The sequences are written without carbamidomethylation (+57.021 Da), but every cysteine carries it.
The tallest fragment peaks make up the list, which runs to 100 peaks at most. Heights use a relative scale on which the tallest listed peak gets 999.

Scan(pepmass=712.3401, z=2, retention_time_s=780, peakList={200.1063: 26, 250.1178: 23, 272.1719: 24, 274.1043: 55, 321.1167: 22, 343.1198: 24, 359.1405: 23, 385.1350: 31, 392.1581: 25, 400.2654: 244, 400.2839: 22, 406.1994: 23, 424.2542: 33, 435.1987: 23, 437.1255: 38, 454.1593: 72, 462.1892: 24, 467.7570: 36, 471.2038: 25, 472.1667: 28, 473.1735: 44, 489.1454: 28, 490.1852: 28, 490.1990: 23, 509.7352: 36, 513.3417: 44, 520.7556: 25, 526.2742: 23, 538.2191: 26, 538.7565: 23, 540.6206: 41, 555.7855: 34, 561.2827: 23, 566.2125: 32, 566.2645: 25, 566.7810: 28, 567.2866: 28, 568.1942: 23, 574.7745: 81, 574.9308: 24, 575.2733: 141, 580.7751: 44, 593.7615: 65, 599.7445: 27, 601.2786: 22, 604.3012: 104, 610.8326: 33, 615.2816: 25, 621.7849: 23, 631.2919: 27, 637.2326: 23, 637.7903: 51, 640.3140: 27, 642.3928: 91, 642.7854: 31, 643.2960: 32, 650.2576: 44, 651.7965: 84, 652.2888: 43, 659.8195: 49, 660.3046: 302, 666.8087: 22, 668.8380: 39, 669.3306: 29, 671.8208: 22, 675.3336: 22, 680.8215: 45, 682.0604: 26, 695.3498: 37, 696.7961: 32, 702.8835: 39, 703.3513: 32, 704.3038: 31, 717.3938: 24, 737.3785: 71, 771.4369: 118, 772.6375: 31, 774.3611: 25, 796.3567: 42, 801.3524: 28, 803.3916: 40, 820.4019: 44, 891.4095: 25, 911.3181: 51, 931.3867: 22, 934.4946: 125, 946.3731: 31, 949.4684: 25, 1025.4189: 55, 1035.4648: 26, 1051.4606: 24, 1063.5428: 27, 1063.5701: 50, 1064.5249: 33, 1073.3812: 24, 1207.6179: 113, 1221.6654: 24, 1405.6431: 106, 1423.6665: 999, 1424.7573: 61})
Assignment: SEGSEYEEIPKR
Confidence: uncertain
Runners-up: SEGSEYEELPKR - uncertain
Leucine and isoleucine cannot be told apart here.
Neutral mass: 1422.666 Da
Labelled peaks (first sequence): precursor (1423.67), y11-NH3 2+ (660.30), y3 (400.27), y7 (934.49), y6 (771.44), y10 (1207.62), y10 2+ (604.30), y5 (642.39), b3 (274.10), b8 (911.32), y11-H2O 2+ (659.82), y4 (513.34), y7 2+ (467.76), y9-NH3 2+ (567.29), b5 (490.19), y9-H2O 2+ (566.78), b5-H2O (472.17), y8 (1063.54), b4-H2O (343.12)

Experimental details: Derived from Mus musculus. Sample conditions: material: bone marrow myeloma cells; treatment: immunoprecipitation with anti-YBX1 antibody; extract: YBX1 immunoprecipitate, in-gel trypsin digest. Enzyme used for proteolysis: trypsin. Fragment spectra were generated by CID and measured on Q Exactive HF.